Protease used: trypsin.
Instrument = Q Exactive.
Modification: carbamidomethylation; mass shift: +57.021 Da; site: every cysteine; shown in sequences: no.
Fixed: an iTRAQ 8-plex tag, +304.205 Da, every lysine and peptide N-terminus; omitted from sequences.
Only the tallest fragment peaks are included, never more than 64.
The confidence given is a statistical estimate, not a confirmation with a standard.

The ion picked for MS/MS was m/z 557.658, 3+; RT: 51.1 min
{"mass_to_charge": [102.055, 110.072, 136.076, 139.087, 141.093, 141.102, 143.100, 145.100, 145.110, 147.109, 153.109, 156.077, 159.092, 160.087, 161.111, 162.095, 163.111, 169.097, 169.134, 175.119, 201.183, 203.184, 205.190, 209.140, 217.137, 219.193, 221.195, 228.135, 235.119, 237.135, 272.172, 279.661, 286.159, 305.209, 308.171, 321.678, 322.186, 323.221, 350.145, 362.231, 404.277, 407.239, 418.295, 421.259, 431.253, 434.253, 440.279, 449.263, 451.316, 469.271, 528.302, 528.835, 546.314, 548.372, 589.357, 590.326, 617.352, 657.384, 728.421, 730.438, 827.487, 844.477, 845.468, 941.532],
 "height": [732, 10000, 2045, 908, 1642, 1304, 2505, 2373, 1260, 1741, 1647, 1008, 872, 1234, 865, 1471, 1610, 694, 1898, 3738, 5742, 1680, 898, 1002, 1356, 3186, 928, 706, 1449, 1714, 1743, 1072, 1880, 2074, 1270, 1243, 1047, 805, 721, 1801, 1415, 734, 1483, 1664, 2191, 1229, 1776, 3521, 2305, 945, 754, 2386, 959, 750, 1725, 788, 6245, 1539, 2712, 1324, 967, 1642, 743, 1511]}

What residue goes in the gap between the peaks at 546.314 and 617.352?
The peaks are 71.038 apart, matching alanine (A) with residue mass 71.037.

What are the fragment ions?
175.119: y1 +R, 322.186: y2 +F, 421.259: y3 +V, 279.661: y4++ +H, 657.384: y5 +V, 728.421: y6 +A, 827.487: y7 +V, 941.532: y8 +N, 362.231: b1 +G, 449.263: b2 +S, 546.314: b3 +P, 617.352: b4 +A, 730.438: b5 +I, 844.477: b6 +N, 431.253: b2-H2O, 528.302: b3-H2O, 589.357: a4, 308.171: int(AVH), 407.239: int(VAVH), 110.072: immonium H

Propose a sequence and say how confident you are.
1) GSPAINVAVHVFR, 99%

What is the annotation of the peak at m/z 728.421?
Peak at m/z 728.421, assigned y6: the last 6 residues (AVHVFR), charge 1+.

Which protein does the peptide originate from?
Transthyretin (TTR, P02766), residues 42 to 54.

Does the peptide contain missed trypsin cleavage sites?
No site was missed.

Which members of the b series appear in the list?
b1, b2, b3, b4, b5 and b6.